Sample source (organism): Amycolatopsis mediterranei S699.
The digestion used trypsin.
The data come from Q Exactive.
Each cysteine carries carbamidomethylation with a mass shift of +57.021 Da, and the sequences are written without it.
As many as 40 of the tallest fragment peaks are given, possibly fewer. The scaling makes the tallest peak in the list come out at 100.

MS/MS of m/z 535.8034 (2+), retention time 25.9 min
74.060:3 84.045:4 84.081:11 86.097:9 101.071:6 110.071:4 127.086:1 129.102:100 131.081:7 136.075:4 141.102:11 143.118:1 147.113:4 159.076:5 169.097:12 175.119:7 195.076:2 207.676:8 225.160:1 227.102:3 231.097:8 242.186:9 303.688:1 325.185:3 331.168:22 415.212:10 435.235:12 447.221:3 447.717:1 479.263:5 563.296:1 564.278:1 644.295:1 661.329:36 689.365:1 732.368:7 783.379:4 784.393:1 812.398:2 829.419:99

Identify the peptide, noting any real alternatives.
LKPAPEPYR
Match confidence: 0.99

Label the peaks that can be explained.
y1 +R = 175.119; y3 +PY = 435.235; y4 +E = 564.278; y5 +P = 661.329; y5++ = 331.168; y6 +A = 732.368; y7 +P = 829.419; y7++ = 415.212; y8++ +K = 479.263; b2 +LK = 242.186; y7-NH3 = 812.398; b2-NH3 = 225.160; internal-PA-CO = 141.102; internal-PA = 169.097; internal-PE = 227.102; immonium E-H2O = 84.045; immonium K-NH3 = 84.081; immonium L/I = 86.097; immonium Y = 136.075

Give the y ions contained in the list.
y1, y3, y4, y5, y6, y7 and y8.

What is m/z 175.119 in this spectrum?
You are looking at y1 at m/z 175.119, which corresponds to the last residue (R), charge 1+.

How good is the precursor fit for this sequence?
We calculate m/z 535.8033, so the error is +0.2 ppm.